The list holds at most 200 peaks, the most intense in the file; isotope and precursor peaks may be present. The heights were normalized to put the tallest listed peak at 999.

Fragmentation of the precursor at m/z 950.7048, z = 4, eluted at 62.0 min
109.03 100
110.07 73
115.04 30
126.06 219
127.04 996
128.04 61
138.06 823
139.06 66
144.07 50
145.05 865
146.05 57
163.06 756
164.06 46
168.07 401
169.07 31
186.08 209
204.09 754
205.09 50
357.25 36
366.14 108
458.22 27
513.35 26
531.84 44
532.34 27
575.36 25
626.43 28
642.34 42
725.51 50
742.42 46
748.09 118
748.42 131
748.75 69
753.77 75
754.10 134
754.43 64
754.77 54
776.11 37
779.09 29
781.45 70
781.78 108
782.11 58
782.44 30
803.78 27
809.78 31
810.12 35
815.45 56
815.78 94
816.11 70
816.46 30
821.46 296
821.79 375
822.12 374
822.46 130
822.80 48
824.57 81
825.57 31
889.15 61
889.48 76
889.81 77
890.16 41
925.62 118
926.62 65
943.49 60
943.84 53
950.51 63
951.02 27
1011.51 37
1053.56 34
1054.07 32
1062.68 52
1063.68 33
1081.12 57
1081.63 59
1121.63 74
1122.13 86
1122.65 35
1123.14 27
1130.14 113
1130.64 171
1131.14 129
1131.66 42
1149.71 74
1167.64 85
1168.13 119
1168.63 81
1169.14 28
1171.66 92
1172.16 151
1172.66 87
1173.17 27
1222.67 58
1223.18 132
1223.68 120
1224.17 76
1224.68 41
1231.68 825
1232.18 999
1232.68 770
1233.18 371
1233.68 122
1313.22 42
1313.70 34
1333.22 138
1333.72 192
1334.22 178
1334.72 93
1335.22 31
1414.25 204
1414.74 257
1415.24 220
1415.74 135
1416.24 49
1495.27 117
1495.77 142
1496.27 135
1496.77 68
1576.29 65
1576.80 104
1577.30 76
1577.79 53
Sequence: WDRIAPASN(HexNAc2Hex7)VSHTVVLRPLK, probability 90%
Mods: an N-glycan of composition HexNAc2Hex7 on N9; Chemical formula: C160H263N33O72; Precursor error: -0.8 ppm; Intensity explained: 63%; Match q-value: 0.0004; Source protein: Translocon-associated protein subunit beta (Ssr2, Q9CPW5); Residues: 80-99; Measured neutral mass: 3798.790 Da
What each peak is: 110.07 is H immonium | 138.06 is HexNAc fragment | 139.06 is HexNAc fragment isotope | 144.07 is HexNAc fragment | 168.07 is HexNAc-2H2O | 169.07 is HexNAc-2H2O isotope | 186.08 is HexNAc-H2O | 204.09 is HexNAc | 205.09 is HexNAc isotope | 357.25 is y3 | 366.14 is HexHexNAc | 458.22 is b3 | 513.35 is y4 | 531.84 is y9²⁺ | 532.34 is y9²⁺ isotope | 575.36 is y10²⁺ | 626.43 is y5 | 642.34 is b5 | 725.51 is y6 | 753.77 is Y0³⁺ | 754.10 is Y0³⁺ isotope | 754.43 is Y0³⁺ 2nd isotope | 754.77 is Y0³⁺ 3rd isotope | 821.46 is Y1³⁺ | 821.79 is Y1³⁺ isotope | 822.12 is Y1³⁺ 2nd isotope | 822.46 is Y1³⁺ 3rd isotope | 824.57 is y7 | 889.15 is Y2³⁺ | 889.48 is Y2³⁺ isotope | 889.81 is Y2³⁺ 2nd isotope | 925.62 is y8 | 926.62 is y8 isotope | 943.49 is b17-NH3²⁺ | 1011.51 is b9 | 1062.68 is y9 | 1063.68 is y9 isotope | 1130.14 is Y0²⁺ | 1130.64 is Y0²⁺ isotope | 1131.14 is Y0²⁺ 2nd isotope | 1149.71 is y10 | 1231.68 is Y1²⁺ | 1232.18 is Y1²⁺ isotope | 1232.68 is Y1²⁺ 2nd isotope | 1233.18 is Y1²⁺ 3rd isotope | 1333.22 is Y2²⁺ | 1333.72 is Y2²⁺ isotope | 1334.22 is Y2²⁺ 2nd isotope | 1334.72 is Y2²⁺ 3rd isotope | 1414.25 is Y3²⁺ | 1414.74 is Y3²⁺ isotope | 1415.24 is Y3²⁺ 2nd isotope | 1415.74 is Y3²⁺ 3rd isotope | 1495.27 is Y4²⁺ | 1495.77 is Y4²⁺ isotope | 1496.27 is Y4²⁺ 2nd isotope | 1496.77 is Y4²⁺ 3rd isotope | 1576.29 is Y5²⁺ | 1576.80 is Y5²⁺ isotope | 1577.30 is Y5²⁺ 2nd isotope | 1577.79 is Y5²⁺ 3rd isotope

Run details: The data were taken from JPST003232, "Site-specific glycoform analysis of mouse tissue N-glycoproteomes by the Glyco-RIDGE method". The sample material stems from Mus musculus. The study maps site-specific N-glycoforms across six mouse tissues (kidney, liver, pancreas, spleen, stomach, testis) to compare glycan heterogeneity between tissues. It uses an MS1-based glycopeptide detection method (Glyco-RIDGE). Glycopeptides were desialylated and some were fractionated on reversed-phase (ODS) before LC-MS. The proteins were cleaved with trypsin. MS/MS acquired on LTQ Orbitrap Velos.